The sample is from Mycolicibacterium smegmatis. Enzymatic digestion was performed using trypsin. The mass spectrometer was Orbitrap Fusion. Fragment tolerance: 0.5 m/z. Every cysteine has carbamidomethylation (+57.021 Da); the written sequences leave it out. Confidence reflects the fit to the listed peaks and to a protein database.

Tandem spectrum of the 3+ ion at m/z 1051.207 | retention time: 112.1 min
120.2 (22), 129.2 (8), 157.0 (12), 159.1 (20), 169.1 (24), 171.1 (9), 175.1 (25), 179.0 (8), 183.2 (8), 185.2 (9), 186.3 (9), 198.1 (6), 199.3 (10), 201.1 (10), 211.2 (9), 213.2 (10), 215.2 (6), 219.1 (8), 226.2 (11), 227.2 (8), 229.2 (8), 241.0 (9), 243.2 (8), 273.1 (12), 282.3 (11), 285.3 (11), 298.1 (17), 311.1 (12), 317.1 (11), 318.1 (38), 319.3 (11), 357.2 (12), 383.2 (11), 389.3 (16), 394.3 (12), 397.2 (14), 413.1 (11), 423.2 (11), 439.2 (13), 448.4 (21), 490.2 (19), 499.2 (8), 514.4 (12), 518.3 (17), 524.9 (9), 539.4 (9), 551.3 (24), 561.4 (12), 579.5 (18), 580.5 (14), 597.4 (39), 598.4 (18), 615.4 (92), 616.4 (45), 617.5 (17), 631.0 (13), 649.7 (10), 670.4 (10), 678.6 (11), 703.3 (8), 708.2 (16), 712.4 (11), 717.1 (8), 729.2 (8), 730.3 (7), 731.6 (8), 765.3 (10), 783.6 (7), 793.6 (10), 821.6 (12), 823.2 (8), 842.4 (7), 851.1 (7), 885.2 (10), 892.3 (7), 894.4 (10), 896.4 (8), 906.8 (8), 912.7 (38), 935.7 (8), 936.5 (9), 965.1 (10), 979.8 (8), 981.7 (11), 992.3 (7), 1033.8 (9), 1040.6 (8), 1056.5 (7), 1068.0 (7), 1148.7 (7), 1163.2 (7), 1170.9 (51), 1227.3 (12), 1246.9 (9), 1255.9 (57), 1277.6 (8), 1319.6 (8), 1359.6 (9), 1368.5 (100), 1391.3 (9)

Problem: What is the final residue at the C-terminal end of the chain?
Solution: Arginine, R.

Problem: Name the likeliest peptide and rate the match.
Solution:
  IGFVPQGIGADLIATIEGFSREDVDAYAAR, confident

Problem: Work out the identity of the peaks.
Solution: 175.1 -> y1, 317.1 -> y3, 551.3 -> y5, 765.3 -> y7, 383.2 -> y7^2, 793.6 -> y14^2, 1170.9 -> y22^2, 1227.3 -> y23^2, 1255.9 -> y24^2, 1319.6 -> y25^2, 1368.5 -> y26^2, 912.7 -> y26^3, 171.1 -> b2, 318.1 -> b3, 514.4 -> b5, 157.0 -> y1-H2O, 229.2 -> y2-NH3, 120.2 -> imm(F)

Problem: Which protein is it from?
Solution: Acetyl-CoA acetyltransferase (MSMEG_5721, A0R466), residues 144 to 173.

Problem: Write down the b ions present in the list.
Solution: b2, b3 and b5.

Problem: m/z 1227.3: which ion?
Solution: m/z: 1227.3 | Ion: y23^2 | Description: the last 23 residues (IGADLIATIEGFSREDVDAYAAR), charge 2+